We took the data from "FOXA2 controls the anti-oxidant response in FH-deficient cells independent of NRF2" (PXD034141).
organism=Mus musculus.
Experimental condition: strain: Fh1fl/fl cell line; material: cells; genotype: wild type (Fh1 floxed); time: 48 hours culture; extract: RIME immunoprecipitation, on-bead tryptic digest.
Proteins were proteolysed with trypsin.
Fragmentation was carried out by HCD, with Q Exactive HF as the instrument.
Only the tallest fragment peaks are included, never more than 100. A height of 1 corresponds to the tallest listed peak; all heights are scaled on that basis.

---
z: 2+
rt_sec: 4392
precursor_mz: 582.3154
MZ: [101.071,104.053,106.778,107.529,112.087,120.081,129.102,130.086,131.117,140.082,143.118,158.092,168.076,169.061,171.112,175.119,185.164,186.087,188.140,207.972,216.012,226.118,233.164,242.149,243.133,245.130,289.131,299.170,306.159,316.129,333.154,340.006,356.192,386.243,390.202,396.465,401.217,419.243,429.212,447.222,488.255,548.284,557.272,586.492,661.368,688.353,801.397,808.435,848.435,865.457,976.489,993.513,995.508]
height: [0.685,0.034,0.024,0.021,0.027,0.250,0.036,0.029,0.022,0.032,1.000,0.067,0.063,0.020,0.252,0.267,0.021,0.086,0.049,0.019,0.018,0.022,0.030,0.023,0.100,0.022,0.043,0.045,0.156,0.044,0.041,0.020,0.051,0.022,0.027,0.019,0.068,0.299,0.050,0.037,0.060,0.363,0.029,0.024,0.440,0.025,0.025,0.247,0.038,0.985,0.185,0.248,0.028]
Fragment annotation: y1 (175.119); y2 (306.159); y3 (419.243); y4 (548.284); y5 (661.368); y6 (808.435); y7 (865.457); y8 (993.513); b2 (171.112); b3 (299.170); b4 (356.192); y1-NH3 (158.092); y2-NH3 (289.131); y7-NH3 (848.435); y8-NH3 (976.489); y8-H2O++ (488.255); a2 (143.118); internal QG (186.087); internal LQ (242.149); internal LE (243.133); internal LM (245.130); internal QGF (333.154); internal FLE (390.202); internal GFLE (447.222); imm. Q (101.071); imm. M (104.053); imm. R-NH3 (112.087); imm. F (120.081)
First choice: GLQGFLELMR
Match confidence: 0.99
Runners-up: none close
Modifications: none
Molecular formula: C52H86N14O14S
Theoretical neutral mass: 1162.6169 Da
Explained intensity: 89%
Bonds covered: 8 of 9
Protein: Keratin, type II cytoskeletal 80 (Krt80, Q0VBK2)
Location: 208-217
Species: Mus musculus
Neutral mass: 1162.616 Da
Order taken from the database: G1-L2